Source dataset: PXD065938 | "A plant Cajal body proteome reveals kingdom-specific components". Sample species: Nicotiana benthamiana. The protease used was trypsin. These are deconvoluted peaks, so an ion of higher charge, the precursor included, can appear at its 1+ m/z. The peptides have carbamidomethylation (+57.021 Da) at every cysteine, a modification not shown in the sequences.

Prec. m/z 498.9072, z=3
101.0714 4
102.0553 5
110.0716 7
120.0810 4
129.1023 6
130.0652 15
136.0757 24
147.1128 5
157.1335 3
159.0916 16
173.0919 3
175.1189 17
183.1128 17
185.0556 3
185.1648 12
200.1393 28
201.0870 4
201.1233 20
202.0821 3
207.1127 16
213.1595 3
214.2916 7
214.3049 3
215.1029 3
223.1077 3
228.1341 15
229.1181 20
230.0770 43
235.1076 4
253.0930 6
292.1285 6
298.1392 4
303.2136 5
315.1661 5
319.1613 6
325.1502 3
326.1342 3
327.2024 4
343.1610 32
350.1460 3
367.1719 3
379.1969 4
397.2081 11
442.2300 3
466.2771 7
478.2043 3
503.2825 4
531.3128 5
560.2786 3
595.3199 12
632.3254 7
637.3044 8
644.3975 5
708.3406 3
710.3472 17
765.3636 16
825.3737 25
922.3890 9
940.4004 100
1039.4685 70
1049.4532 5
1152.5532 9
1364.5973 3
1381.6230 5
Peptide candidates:
- IDNLVDDDEYKR | 99%
Chemical formula: C63H99N17O25; Calculated mass: 1493.6998 Da; Mass error: -0.0 ppm; Intensity explained: 70%; Cleavages seen: 11 of 11; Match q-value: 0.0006; Order taken from the database: none
Matched peaks: 940.4004 y7, 1039.4685 y8, 230.0770 int DN, 343.1610 b3, 200.1393 int NL-CO, 825.3737 y6, 136.0757 imm. Y, 201.1233 a2, 229.1181 b2, 175.1189 y1, 710.3472 y5, 228.1341 int NL, 185.1648 int LV-CO, 595.3199 y4, 1152.5532 y9, 922.3890 y7-H2O, 466.2771 y3, 1381.6230 y11, 315.1661 a3, 102.0553 imm. E, 303.2136 y2, 327.2024 int NLV, 215.1029 int VD, 442.2300 int DNLV, 202.0821 int DN-CO, 213.1595 int LV, 1364.5973 y11-NH3, 325.1502 b3-H2O, 326.1342 b3-NH3